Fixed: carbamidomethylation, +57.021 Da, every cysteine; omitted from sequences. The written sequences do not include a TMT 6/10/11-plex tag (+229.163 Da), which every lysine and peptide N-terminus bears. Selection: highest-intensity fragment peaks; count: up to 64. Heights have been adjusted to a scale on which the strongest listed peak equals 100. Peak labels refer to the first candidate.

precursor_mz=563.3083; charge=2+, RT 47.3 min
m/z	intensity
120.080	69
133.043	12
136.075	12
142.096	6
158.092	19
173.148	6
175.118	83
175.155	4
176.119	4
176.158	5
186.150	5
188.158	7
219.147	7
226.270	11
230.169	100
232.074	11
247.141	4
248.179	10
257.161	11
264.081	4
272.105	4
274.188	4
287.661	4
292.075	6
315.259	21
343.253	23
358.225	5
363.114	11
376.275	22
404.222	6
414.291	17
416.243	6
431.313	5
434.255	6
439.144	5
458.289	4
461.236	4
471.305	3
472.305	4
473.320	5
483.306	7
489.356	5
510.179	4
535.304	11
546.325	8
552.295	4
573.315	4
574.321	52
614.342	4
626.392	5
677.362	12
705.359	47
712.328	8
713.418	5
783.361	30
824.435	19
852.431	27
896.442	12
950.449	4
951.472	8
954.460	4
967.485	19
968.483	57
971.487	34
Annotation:
175.118	y1
274.188	y2
552.295	y4
712.328	y5
783.361	y6
343.253	b1
414.291	b2
574.321	b3
705.359	b4
852.431	b5
158.092	y1-NH3
257.161	y2-NH3
315.259	a1
546.325	a3
677.362	a4
824.435	a5
219.147	internal FV-CO
232.074	internal AC
247.141	internal FV
363.114	internal ACM
439.144	internal CMF
510.179	internal ACMF
120.080	immonium F
133.043	immonium C(cam)
230.169	cleaved tag
Sequence: IACMFVR
Confidence: 99%
Mods: only the fixed ones
Explained intensity: 64%
Bonds covered: 6 of 6
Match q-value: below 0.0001
Protein match: Alpha/beta hydrolase domain-containing protein 17B (ABHD17B, Q5VST6)
Position in protein: 79-85
Species: Homo sapiens
Order taken from the database: none

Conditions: The sample comes from Homo sapiens. Sample details: strain: SaOS-2; material: osteosarcoma cells; tmt mix: MST4 overexpression and empty vector control, three replicates each. Protein digestion was performed with trypsin. The measurements used Orbitrap Fusion as the mass spectrometer and HCD for fragmentation.